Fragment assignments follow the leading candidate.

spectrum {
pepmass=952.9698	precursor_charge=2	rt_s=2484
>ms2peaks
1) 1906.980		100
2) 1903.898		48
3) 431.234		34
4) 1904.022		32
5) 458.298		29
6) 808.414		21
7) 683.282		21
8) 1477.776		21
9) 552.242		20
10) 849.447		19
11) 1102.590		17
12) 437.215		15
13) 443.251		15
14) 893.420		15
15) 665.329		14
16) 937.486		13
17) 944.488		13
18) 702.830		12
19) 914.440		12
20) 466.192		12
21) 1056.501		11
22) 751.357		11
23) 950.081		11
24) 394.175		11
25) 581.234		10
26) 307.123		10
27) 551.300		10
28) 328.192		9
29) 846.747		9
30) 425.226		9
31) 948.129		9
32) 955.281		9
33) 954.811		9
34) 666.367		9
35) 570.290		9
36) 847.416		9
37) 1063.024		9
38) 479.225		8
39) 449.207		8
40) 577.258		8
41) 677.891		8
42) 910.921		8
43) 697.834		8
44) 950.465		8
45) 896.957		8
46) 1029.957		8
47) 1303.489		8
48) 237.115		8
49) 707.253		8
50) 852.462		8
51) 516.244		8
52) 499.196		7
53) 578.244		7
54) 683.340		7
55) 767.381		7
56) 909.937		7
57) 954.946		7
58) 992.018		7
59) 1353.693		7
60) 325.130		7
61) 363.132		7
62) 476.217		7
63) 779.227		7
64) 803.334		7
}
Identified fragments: [(683.282, "y6"), (893.420, "y8"), (1056.501, "y9"), (1353.693, "y12"), (437.215, "b4"), (552.242, "b5"), (665.329, "b6"), (849.447, "b8"), (425.226, "b8++")]
Putative peptide: N(+0.98)HAIDLALYPLGSC(+57.02)TMK
Reliability: 65%
Next best: none in contention
Neutral mass: 1903.925 Da

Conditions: Organism(s): Caulobacter vibrioides NA1000. Recorded for this sample: strain: NA1000; material: whole cells. Enzymatic digestion was performed using trypsin. Tandem mass spectra were obtained on timsTOF Pro.